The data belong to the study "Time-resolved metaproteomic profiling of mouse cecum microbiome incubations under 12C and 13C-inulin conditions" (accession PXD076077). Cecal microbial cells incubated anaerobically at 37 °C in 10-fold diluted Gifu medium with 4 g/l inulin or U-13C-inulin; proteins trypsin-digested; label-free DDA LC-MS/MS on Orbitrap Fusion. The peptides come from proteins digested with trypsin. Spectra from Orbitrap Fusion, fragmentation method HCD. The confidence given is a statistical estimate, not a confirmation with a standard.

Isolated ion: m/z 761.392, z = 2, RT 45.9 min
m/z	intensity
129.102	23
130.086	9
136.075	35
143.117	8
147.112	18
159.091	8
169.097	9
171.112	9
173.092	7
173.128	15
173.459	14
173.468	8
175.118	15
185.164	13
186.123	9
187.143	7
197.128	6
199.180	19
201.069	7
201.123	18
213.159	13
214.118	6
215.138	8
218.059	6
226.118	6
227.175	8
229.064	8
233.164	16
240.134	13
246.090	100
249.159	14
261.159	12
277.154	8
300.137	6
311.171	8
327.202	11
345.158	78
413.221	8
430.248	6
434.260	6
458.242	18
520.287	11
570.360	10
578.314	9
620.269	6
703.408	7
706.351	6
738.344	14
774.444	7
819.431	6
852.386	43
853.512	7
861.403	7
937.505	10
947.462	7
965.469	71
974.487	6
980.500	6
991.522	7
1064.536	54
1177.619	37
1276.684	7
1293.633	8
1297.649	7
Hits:
1. MNVLVINC[+57.0215]GSSSLK - 99%
Molecular formula: C63H112N18O21S2; Calculated monoisotopic mass: 1520.7691 Da; Explained intensity: 62%
Explained peaks: 246.090 [b2+]; 345.158 [b3+]; 965.469 [y9+]; 1064.536 [y10+]; 852.386 [y8+]; 1177.619 [y11+]; 129.102 [y1-H2O+]; 147.112 [y1+]; 201.123 [internal-SL]; 458.242 [b4+]; 173.128 [internal-SL-CO]; 738.344 [y7+]; 185.164 [internal-VL-CO]; 213.159 [internal-VL]; 327.202 [internal-NVL]; 130.086 [y1-NH3+]; 578.314 [y6+]; 186.123 [internal-NV-CO]; 229.064 [b2-NH3+]; 1276.684 [y12+]; 947.462 [y9-H2O+]; 430.248 [a4+]; 214.118 [internal-NV]; 434.260 [y4+]; 218.059 [internal-C[+57.0215]G]